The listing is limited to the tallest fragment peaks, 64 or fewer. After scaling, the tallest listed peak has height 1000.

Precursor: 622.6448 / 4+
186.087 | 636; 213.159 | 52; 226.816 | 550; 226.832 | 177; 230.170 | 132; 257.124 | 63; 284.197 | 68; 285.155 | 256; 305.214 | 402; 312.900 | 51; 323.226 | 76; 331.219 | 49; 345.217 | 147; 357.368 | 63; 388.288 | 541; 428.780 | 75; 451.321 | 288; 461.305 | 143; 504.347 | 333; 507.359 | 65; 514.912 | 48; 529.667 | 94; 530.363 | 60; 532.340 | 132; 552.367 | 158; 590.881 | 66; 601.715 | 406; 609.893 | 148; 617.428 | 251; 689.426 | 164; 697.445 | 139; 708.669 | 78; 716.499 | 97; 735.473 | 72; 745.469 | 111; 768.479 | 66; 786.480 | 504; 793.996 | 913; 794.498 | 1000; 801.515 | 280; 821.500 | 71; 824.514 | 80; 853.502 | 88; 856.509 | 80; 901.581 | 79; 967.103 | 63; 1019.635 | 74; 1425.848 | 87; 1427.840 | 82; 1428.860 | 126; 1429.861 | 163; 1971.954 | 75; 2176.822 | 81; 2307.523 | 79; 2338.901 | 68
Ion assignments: 451.321 is y(1) +K[+304.2071], 552.367 is y(2) +T, 689.426 is y(3) +H, 345.217 is y(3)++, 786.480 is y(4) +P, 609.893 is y(5)++ +K[+304.2071], 745.469 is y(8)++ +GTI, 793.996 is y(9)++ +P, 529.667 is y(9)+++, 697.445 is y(11)+++ +AK[+304.2071], 186.087 is b(2) +GQ, 285.155 is b(3) +V, 901.581 is b(6) +LAK[+304.2071], 284.197 is int VLA, 617.428 is int LAK[+304.2071], 716.499 is int VLAK[+304.2071], 801.515 is int PGTIK[+304.2071], 305.214 is cleaved tag, 794.498 is y(9)++ iso1
Match: GQVLAK[+304.2071]PGTIK[+304.2071]PHTK[+304.2071]
Assignment confidence: near certain
PTMs: a TMTpro tag on K6, a TMTpro tag on K11 and a TMTpro tag on K15 | Calculated monoisotopic mass: 2486.5518 Da | Mass error: -0.7 ppm | Bonds covered: 10 of 14 | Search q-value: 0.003 | Residues whose order the peaks leave open: G1-Q2, A5-K6, G8-I10

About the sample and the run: Digestion was done with trypsin. Measurements were performed with Orbitrap Fusion Lumos as the instrument.